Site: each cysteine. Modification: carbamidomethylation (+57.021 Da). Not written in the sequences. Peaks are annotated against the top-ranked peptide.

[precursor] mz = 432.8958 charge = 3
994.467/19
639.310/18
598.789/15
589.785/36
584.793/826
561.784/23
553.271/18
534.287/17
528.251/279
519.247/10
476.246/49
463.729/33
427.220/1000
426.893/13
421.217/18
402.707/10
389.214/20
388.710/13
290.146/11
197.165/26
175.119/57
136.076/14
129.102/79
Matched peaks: y1 +R 175.119; y2 +D 290.146; y3 +V 389.214; y4 +S 476.246; y5 +Y 639.310; y7++ +RM 463.729; y8++ +E 528.251; y9++ +L 584.793; b9++ 561.784; y8-H2O++ 519.247; b6-NH3++ 402.707; b9-NH3++ 553.271; prec-H2O+++ 426.893; prec-NH3+++ 427.220; imm(Y) 136.076
Rank 1: KLERMYSVDR, probability 0.99
Mods: none
Elemental formula: C55H93N17O17S
Error: -0.0 ppm
Precursor neutral mass: 1295.666 Da
Stretches of unproven order: R4-M5

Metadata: Conditions of this sample: run type: standard. Which fragmentation method? HCD. Material: synthetic peptides.